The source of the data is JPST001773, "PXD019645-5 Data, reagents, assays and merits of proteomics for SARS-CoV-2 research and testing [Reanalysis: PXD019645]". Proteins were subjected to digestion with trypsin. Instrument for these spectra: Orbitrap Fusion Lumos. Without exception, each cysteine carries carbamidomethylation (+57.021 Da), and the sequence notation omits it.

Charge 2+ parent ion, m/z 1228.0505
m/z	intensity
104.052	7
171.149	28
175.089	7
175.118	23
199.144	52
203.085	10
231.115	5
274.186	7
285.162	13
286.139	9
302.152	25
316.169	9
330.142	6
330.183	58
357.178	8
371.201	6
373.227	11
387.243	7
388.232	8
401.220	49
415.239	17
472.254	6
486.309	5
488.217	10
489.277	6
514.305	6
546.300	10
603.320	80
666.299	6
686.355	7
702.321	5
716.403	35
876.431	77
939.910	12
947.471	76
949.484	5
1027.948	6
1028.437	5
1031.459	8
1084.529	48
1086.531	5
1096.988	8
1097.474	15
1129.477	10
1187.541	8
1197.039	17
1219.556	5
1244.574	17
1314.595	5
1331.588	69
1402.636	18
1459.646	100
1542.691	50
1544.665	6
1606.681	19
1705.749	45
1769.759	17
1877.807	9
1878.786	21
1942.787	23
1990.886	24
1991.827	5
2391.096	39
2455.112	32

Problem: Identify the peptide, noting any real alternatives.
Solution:
#1 VVMALGDYM(+15.99)GASCHACIGGTNVR [99%]

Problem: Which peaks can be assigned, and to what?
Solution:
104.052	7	imm(M)
171.149	28	a2
175.089	7	int MA-28
175.118	23	y1
199.144	52	b2
203.085	10	int MA
231.115	5	int VM
274.186	7	y2
285.162	13	?
286.139	9	int LGD
302.152	25	int VMA
316.169	9	int MAL
330.142	6	int GGTN
330.183	58	b3
357.178	8	int ALGD
371.201	6	y3-17
373.227	11	a4
387.243	7	?
388.232	8	y3
401.220	49	b4
415.239	17	int VMAL
472.254	6	y4-17
486.309	5	a5
488.217	10	?
489.277	6	y4
514.305	6	b5
546.300	10	y5
603.320	80	y6
666.299	6	y12^2
686.355	7	b7
702.321	5	?
716.403	35	y7
876.431	77	y8
939.910	12	?
947.471	76	y9
949.484	5	?
1027.948	6	y19^2
1028.437	5	?
1031.459	8	?
1084.529	48	y10
1086.531	5	?
1096.988	8	?
1097.474	15	?
1129.477	10	?
1187.541	8	?
1197.039	17	?
1219.556	5	?
1244.574	17	y11
1314.595	5	?
1331.588	69	y12
1402.636	18	y13
1459.646	100	y14
1542.691	50	y15-64
1544.665	6	?
1606.681	19	y15
1705.749	45	y16-64
1769.759	17	y16
1877.807	9	y18-64
1878.786	21	?
1942.787	23	?
1990.886	24	y19-64
1991.827	5	?
2391.096	39	?
2455.112	32	?

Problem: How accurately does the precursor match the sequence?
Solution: Expected m/z 1228.0529; deviation -2.0 ppm.